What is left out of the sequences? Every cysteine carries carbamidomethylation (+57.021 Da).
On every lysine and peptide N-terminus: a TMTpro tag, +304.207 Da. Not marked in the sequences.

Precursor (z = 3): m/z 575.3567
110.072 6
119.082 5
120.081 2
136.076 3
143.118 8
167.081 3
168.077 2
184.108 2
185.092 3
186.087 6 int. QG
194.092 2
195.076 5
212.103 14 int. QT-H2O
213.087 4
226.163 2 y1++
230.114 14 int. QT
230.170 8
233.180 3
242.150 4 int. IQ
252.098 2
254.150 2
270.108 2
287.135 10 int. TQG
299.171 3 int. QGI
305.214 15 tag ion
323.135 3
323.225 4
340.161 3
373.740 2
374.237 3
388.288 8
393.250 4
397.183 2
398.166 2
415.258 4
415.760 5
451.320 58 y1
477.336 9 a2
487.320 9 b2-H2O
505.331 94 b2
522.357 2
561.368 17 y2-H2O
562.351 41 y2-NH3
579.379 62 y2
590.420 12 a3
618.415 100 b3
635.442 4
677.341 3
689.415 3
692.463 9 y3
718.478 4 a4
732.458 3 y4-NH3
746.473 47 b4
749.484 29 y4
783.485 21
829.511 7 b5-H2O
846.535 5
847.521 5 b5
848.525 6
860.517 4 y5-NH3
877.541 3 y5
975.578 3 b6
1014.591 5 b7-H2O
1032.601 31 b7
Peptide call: SLIQTQGIQK
Confidence: 0.99
Calculated monoisotopic mass: 1723.0489 Da | Precursor mass error: -0.4 ppm | Backbone bonds with an ion: 8 of 9 | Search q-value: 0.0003 | Protein: Armadillo repeat protein deleted in velo-cardio-facial syndrome isoform X1 (ARVCF, A0A9F5MR08) | Location: 817-826 | Order taken from the database: S1-L2

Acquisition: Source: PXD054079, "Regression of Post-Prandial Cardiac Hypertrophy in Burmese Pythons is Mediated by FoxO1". Sample origin: Python bivittatus. Conditions of this sample: material: heart ventricle tissue; mixed: pooled feeding timepoints (TMT multiplex). Digestion of the proteins employed trypsin. Acquisition instrument: Q Exactive HF-X. The software merged each recognised isotope cluster into one peak at charge 1.